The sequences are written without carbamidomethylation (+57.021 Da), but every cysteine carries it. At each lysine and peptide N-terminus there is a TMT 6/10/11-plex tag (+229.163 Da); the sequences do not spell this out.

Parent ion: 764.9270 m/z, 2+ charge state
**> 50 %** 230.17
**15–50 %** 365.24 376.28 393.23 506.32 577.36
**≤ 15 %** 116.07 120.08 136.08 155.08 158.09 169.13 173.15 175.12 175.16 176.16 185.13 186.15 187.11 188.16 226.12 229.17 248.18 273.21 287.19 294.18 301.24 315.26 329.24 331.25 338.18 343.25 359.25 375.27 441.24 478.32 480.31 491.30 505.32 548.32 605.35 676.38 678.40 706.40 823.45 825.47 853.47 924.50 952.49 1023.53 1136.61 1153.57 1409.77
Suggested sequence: YLAEFAGGDK
ID confidence: high, 99%
Modified residues: only the fixed ones | Chemical formula: C65[13C]8H111N13[15N]2O20 | Matched intensity: 79% | Stretches of unproven order: none
Fragment matches: 120.08 imm F, 136.08 imm Y, 185.13 internal LA, 230.17 cleaved tag, 359.25 y1-NH3, 365.24 a1, 376.28 y1, 393.23 b1, 478.32 a2, 491.30 y2, 506.32 b2, 548.32 y3, 577.36 b3, 605.35 y4, 676.38 y5, 678.40 a4, 706.40 b4, 823.45 y6, 825.47 a5, 853.47 b5, 924.50 b6, 952.49 y7, 1023.53 y8, 1136.61 y9, 1153.57 b9

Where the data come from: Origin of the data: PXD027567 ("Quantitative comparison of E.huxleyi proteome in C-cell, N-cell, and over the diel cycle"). The sample is from Emiliania huxleyi. Quantitative TMT proteomics of whole-cell Emiliania huxleyi proteome over a 24 hour light/dark cycle, and comparing calcifying C-cells with non-calcifying N-cells. The design samples time points across the diel cycle. For digestion, trypsin was used. Instrument: Q Exactive HF; fragmentation: HCD.